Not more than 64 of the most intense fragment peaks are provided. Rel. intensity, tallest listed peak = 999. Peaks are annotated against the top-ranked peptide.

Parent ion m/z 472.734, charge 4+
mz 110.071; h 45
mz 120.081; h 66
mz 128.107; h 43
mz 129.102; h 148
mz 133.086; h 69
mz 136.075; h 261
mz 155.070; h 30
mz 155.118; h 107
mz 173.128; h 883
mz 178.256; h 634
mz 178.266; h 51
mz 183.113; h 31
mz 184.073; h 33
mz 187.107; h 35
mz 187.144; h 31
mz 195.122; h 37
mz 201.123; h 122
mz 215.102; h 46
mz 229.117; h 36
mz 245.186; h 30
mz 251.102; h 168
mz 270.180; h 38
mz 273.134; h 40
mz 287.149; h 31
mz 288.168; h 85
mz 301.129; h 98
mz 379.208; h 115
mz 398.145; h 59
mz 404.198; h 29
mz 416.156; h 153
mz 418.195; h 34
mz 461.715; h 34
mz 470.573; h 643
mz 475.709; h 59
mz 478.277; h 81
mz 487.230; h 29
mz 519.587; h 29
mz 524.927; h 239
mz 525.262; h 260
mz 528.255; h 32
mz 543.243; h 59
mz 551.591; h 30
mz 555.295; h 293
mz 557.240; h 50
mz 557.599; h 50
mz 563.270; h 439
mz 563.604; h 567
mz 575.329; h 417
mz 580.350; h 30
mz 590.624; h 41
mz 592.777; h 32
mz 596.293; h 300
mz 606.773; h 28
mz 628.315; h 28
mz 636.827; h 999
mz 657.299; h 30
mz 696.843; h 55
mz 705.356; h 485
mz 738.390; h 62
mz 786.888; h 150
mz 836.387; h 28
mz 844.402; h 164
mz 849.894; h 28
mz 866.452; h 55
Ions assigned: 110.071 = immonium H, 120.081 = immonium F, 136.075 = immonium Y, 173.128 = a2, 183.113 = b2-H2O, 187.107 = internal VD-CO, 201.123 = b2, 215.102 = internal VD, 251.102 = internal YS, 273.134 = internal YH-CO, 288.168 = y5(2+), 301.129 = internal YH, 379.208 = y3, 416.156 = internal DYH, 470.573 = y11(3+), 478.277 = y4, 524.927 = y12(3+), 525.262 = y12(3+) 13C, 555.295 = y9(2+), 563.270 = y13(3+), 563.604 = y13(3+) 13C, 575.329 = y5, 596.293 = y14(3+), 628.315 = y10-NH3(2+), 636.827 = y10(2+), 657.299 = b10(2+), 696.843 = y11-NH3(2+), 705.356 = y11(2+), 738.390 = y6, 786.888 = y12(2+), 844.402 = y13(2+), 866.452 = y7
Putative peptide: TVDYHYSRQYPVFRG, probability 99%
Calculated monoisotopic mass: 1886.9064 Da | Matched intensity: 79% | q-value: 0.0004 | Source protein: Semaphorin-6D (SEMA6D, Q8NFY4) | Position in protein: 32-46 | Protein's organism: Homo sapiens | Neutral mass: 1886.907 Da | Order taken from the database: S7-R8, F13-G15

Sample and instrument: Organism: Homo sapiens. The peptides went into the measurement without being digested by a protease. Acquired on Orbitrap Fusion Lumos with HCD.